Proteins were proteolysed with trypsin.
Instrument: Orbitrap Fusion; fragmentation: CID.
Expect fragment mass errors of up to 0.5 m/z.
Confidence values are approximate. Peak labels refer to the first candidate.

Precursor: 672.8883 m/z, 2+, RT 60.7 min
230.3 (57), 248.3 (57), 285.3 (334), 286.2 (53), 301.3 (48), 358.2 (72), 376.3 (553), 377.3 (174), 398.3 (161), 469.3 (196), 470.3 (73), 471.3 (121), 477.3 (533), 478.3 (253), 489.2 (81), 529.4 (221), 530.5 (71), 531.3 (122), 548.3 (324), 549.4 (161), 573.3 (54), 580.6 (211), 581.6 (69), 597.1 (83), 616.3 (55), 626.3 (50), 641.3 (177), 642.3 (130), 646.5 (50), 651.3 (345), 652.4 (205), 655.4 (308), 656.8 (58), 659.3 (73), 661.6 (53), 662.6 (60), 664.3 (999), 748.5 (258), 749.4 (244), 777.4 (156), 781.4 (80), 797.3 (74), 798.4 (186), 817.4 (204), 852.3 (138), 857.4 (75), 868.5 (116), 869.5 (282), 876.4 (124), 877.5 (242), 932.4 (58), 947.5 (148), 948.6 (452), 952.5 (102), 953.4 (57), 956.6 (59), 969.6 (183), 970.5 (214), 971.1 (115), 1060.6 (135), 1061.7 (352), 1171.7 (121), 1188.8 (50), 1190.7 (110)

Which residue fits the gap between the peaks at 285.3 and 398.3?
Gap of 113.0 observed, consistent with residue mass 113.1 for leucine or isoleucine (L/I).

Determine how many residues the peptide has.
It contains 11 residues.

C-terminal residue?
Lysine (K)

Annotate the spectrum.
precursor-H2O++ (664.3); y1 (376.3); y2 (477.3); b3 (285.3); y3 (548.3); y5 (748.5); y9++ (580.6); b5 (469.3); b10 (969.6); y1 isotope (377.3); b4 (398.3); y7 (947.5); y8 (1060.6); y6 (876.4); y3-NH3 or y8++ (531.3); b9 (868.5); b10-NH3 (952.5); b8 (797.3); b5 isotope (470.3); y1-H2O (358.2); b10-NH3 isotope (953.4)

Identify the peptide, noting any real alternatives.
NAVIAQAEATK(tmt) 0.99

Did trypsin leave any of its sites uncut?
Count: 0.

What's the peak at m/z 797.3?
m/z 797.3 is assigned as b8, that is, the first 8 residues (NAVIAQAE), charge 1+.

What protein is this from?
Dynein heavy chain 17 (PAPYR_7802, A0ABQ8UEL3), residues 3559 to 3569.